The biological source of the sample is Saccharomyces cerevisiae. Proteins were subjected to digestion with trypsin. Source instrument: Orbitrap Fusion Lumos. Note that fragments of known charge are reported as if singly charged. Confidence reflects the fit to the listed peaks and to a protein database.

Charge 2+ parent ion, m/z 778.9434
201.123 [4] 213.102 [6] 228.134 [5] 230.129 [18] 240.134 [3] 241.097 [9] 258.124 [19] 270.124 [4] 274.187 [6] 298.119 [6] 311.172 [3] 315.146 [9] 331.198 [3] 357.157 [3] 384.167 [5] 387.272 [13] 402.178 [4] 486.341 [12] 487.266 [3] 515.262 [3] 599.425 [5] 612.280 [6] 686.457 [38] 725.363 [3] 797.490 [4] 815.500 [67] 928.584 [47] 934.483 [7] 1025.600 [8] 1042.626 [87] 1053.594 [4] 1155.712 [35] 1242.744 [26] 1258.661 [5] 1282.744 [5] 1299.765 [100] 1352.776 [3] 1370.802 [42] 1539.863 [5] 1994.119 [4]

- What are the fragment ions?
  274.187: y2 +VR
387.272: y3 +L
486.341: y4 +V
599.425: y5 +I
686.457: y6 +S
815.500: y7 +E
928.584: y8 +L
1042.626: y9 +N
1155.712: y10 +L
1242.744: y11 +S
1299.765: y12 +G
1370.802: y13 +A
258.124: b2 +WA
315.146: b3 +G
402.178: b4 +S
515.262: b5 +L
797.490: y7-H2O
1025.600: y9-NH3
1282.744: y12-NH3
384.167: b4-H2O
612.280: b6-NH3
725.363: b7-NH3
230.129: a2
487.266: a5
201.123: internal SL
228.134: internal LN

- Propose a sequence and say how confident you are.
  WAGSLNLESIVLVR
Certainty: confident